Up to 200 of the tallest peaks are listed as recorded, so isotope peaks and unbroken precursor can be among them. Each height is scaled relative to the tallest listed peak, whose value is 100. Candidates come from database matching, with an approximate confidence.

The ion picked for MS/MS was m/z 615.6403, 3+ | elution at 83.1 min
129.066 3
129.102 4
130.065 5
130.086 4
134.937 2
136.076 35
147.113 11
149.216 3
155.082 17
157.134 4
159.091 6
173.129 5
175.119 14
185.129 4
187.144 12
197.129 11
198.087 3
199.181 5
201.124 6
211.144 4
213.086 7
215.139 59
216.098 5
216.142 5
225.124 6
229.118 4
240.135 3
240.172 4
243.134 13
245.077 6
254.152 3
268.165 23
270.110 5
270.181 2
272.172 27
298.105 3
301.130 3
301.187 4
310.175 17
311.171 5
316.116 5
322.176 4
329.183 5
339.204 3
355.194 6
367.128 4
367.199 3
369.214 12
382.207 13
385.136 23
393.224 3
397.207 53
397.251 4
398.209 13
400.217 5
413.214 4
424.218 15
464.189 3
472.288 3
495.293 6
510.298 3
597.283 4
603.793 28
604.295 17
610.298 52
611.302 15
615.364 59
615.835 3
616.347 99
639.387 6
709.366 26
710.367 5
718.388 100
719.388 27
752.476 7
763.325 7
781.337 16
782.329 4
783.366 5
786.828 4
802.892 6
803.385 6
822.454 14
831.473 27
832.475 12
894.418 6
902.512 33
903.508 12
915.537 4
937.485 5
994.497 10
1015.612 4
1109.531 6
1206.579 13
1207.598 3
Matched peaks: 147.113 = y1 +K | 310.175 = y2 +Y | 424.218 = y3 +N | 610.298 = y4 +W | 709.366 = y5 +V | 822.454 = y6 +L | 937.485 = y7 +D | 994.497 = y8 +G | 1109.531 = y9 +D | 1206.579 = y10 +P | 603.793 = y10++ | 243.134 = b2 +EL | 397.207 = b4 +PG | 510.298 = b5 +L | 129.102 = y1-H2O | 130.086 = y1-NH3 | 225.124 = b2-H2O | 322.176 = b3-H2O | 215.139 = a2 | 369.214 = a4 | 155.082 = internal PG | 201.124 = internal DL-CO | 211.144 = internal LP | 213.086 = internal PD | 229.118 = internal DL | 268.165 = internal LPG | 270.110 = internal PDG | 301.130 = internal WN | 385.136 = internal PDGD | 464.189 = internal WNY | 136.076 = immonium Y | 159.091 = immonium W | 216.142 = a2 13C | 398.209 = b4 13C | 604.295 = y10++ 13C | 611.302 = y4 13C | 710.367 = y5 13C
Proposed sequence: ELPGLEPDGDLVWNYK (0.99)
PTMs: none | Calculated monoisotopic mass: 1843.8992 Da | Explained intensity: 46% | Backbone bonds with an ion: 13 of 15 | Precursor neutral mass: 1843.899 Da
Likely interfering peptide: AGSLALPLDAFR, charge 2, m/z 615.85; its peaks: 129.066 = b2 | 175.119 = y1 | 216.098 = b3 | 329.183 = b4 | 393.224 = y3 | 400.217 = b5 | 718.388 = y6 | 831.473 = y7 | 902.512 = y8

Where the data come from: The sample analysed here came from Paracoccus denitrificans SD1. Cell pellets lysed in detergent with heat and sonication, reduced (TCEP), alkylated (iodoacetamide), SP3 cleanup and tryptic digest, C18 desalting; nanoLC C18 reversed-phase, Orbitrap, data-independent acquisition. Recorded for this sample: material: cells. Proteolysis: trypsin. Instrument: Orbitrap Exploris 480 (fragmentation by HCD).